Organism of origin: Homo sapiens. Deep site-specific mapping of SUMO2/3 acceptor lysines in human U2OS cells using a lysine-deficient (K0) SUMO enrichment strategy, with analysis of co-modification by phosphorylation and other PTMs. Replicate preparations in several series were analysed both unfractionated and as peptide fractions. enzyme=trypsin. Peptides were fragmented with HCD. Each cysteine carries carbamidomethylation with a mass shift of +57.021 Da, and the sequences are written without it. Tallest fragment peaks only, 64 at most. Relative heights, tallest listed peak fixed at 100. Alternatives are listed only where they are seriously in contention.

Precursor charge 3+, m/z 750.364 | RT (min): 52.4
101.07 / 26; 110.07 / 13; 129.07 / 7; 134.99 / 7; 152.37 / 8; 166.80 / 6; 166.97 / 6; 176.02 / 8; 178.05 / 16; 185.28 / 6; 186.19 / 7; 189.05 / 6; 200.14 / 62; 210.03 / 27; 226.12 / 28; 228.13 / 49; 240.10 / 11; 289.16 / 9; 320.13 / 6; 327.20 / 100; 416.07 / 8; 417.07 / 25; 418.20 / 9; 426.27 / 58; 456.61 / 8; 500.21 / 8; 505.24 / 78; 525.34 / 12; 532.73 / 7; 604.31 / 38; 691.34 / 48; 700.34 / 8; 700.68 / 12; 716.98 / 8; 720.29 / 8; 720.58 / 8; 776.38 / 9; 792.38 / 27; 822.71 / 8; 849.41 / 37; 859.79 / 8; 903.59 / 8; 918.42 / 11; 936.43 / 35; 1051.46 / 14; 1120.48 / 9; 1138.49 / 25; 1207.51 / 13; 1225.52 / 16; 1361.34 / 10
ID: NLVVVNQQESSDSGTSVSENR (0.99)
Mods: none
Calculated mass: 2248.0567 Da
Backbone bonds with an ion: 15 of 20
Protein match: E3 ubiquitin-protein ligase Mdm2 (MDM2, Q00987)
Location: 106-126
Taxon: Homo sapiens
What each peak is: 327.20 (b3), 505.24 (y4), 200.14 (a2), 426.27 (b4), 228.13 (b2), 691.34 (y6), 604.31 (y5), 849.41 (y8), 936.43 (y9), 792.38 (y7), 101.07 (immonium Q), 1138.49 (y11), 1225.52 (y12), 1051.46 (y10), 1207.51 (y12-H2O), 525.34 (b5), 918.42 (y9-H2O), 418.20 (y3), 289.16 (y2), 1120.48 (y11-H2O), 500.21 (int(NQQE))